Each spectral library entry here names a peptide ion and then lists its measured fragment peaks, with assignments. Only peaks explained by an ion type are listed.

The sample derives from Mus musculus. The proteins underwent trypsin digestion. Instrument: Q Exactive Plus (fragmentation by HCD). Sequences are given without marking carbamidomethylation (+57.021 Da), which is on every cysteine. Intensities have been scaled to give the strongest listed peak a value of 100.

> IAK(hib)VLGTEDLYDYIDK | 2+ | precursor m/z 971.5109
(129.102, 5%) "y1-18"
(136.076, 7%) "Y immonium"
(147.113, 6%) "y1"
(157.134, 5%) "a2"
(185.129, 5%) "b2"
(185.166, 4%) "int VL-28"
(213.160, 4%) "int VL"
(258.182, 4%) "int AK(hib)-28"
(262.140, 16%) "y2"
(279.098, 7%) "int YD"
(286.176, 18%) "int AK(hib)"
(286.213, 29%) "int K(hib)V-28"
(314.209, 9%) "int K(hib)V"
(346.126, 4%) "int TED"
(371.267, 4%) "a3"
(375.224, 7%) "y3"
(381.251, 5%) "b3-18"
(385.247, 14%) "int AK(hib)V"
(392.182, 7%) "int DLY"
(399.261, 100%) "b3"
(403.146, 4%) "int GTED"
(427.294, 4%) "int K(hib)VL"
(442.162, 5%) "int YDY"
(470.335, 3%) "a4"
(498.330, 11%) "b4"
(507.212, 6%) "int DLYD"
(538.289, 19%) "y4"
(653.316, 16%) "y5"
(816.379, 12%) "y6"
(929.468, 9%) "y7"
(1044.498, 6%) "y8"
(1173.527, 4%) "y9"
(1274.579, 5%) "y10"
(1331.602, 20%) "y11"
(1444.684, 16%) "y12"
(1543.747, 5%) "y13"
ID confidence: 0.90

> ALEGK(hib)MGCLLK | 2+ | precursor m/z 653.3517
(102.055, 4%) "E immonium"
(129.103, 9%) "y1-18"
(130.086, 8%) "y1-17"
(147.113, 17%) "y1"
(157.134, 100%) "a2"
(185.129, 40%) "b2"
(215.141, 6%) "int LE-28"
(218.060, 5%) "int GC"
(243.136, 5%) "int LE"
(260.198, 14%) "y2"
(272.162, 7%) "int GK(hib)"
(331.144, 13%) "int GCL"
(349.100, 13%) "int MGC"
(373.283, 6%) "y3"
(383.193, 23%) "int EGK(hib)-18"
(401.202, 10%) "int EGK(hib)"
(403.203, 3%) "int GK(hib)M"
(533.312, 9%) "y4"
(590.336, 41%) "y5"
(721.377, 44%) "y6"
(935.502, 8%) "y7"
(992.529, 40%) "y8"
(1103.563, 14%) "y9-18"
(1121.571, 21%) "y9"
ID confidence: 0.90

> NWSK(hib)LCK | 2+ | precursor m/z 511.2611
(129.103, 19%) "y1-18"
(130.086, 10%) "y1-17"
(133.043, 6%) "C(cam) immonium"
(147.113, 21%) "y1"
(159.092, 54%) "W immonium"
(273.136, 78%) "a2"
(274.124, 7%) "int LC"
(274.177, 5%) "int SK(hib)-28"
(283.119, 5%) "b2-18"
(284.104, 19%) "b2-17"
(284.159, 5%) "int SK(hib)-18"
(289.134, 13%) "y2-18"
(290.116, 6%) "y2-17"
(301.130, 14%) "b2"
(302.172, 32%) "int SK(hib)"
(307.144, 76%) "y2"
(397.247, 4%) "int SK(hib)L-18"
(415.256, 17%) "int SK(hib)L"
(420.229, 40%) "y3"
(445.727, 7%) "y6-17^2"
(470.242, 4%) "int WSK(hib)-18"
(488.254, 6%) "int WSK(hib)"
(502.748, 4%) "parent-17^2"
(616.351, 4%) "y4-18"
(634.362, 23%) "y4"
(703.384, 10%) "y5-18"
(721.395, 100%) "y5"
(907.472, 7%) "y6"
ID confidence: 0.90